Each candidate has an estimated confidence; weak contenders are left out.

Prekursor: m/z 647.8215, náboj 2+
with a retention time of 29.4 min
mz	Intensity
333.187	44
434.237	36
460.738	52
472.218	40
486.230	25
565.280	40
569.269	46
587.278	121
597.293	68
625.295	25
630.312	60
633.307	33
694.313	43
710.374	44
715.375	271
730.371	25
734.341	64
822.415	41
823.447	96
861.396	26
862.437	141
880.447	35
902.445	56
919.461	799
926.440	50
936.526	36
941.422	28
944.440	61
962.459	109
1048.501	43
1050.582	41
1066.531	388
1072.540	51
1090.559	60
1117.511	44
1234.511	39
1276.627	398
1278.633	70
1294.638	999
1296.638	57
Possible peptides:
- EVFPKEMTKW (prob. 0.99)
Modified residues: none
Explained intensity: 69%
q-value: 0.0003
Protein: Membrane-associated phosphatidylinositol transfer protein 1 (PITPNM1, O00562)
Measured neutral mass: 1293.628 Da
Residues whose order the peaks leave open: E1-V2
Explained peaks:
333.187  y2
434.237  y3
486.230  int. PKEM
565.280  y4
587.278  int. PKEMT
694.313  y5
715.375  int. PKEMTK
730.371  b6
822.415  y6
861.396  b7
902.445  y7-NH3
919.461  y7
944.440  b8-H2O
962.459  b8
1048.501  y8-H2O
1066.531  y8
1072.540  b9-H2O
1090.559  b9
1294.638  prec

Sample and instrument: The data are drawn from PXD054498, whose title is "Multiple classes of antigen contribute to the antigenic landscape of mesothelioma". The biological material was derived from Homo sapiens. Undigested sample; no protease applied. Acquisition instrument: Bruker Daltonics timsTOF series.